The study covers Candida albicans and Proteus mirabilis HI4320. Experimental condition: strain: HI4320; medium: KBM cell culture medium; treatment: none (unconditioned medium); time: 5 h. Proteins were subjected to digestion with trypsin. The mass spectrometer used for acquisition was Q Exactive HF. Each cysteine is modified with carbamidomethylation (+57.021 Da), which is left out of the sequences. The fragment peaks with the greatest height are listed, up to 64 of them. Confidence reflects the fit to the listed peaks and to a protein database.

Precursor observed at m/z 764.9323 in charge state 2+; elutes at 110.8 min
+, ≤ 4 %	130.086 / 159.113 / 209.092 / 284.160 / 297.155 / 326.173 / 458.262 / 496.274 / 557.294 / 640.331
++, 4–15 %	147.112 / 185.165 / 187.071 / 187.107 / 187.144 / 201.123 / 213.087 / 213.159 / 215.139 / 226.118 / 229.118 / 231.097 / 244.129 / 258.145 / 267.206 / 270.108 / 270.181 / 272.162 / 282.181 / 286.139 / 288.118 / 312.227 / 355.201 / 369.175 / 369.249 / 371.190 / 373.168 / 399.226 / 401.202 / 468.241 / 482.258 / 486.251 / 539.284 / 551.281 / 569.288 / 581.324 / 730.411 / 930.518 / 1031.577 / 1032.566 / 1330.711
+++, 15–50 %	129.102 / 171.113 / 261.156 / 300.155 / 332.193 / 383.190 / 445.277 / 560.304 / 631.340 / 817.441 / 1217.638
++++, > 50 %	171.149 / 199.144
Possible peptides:
* VVIGETISVADLANK - 99%
PTMs: none; Chemical formula: C67H117N17O23; Calculated mass: 1527.8508 Da; Precursor error: -0.5 ppm; Explained intensity: 83%; Protein: Translation initiation factor IF-2 (infB, B4F2B9); Observed mass: 1527.850 Da; Order not fixed by the main ion series: none
Peaks accounted for:
147.112 y1
261.156 y2
332.193 y3
445.277 y4
560.304 y5
631.340 y6
730.411 y7
817.441 y8
930.518 y9
1031.577 y10
1217.638 y12
1330.711 y13
199.144 b2
312.227 b3
369.249 b4
129.102 y1-H2O
130.086 y1-NH3
244.129 y2-NH3
581.324 b6-H2O
171.149 a2
159.113 SV-CO internal
171.113 IG internal
185.165 VI-CO internal
187.071 GE internal
187.107 SV internal
187.144 TI-CO internal
201.123 IS internal
213.087 ET-H2O internal
213.159 VI internal
215.139 TI internal
229.118 DL internal
231.097 ET internal
258.145 SVA internal
270.108 GET-H2O internal
270.181 VIG internal
286.139 VAD internal
288.118 GET internal
300.155 IGE internal
371.190 ADLA internal
373.168 SVAD internal
399.226 VIGE internal
401.202 IGET internal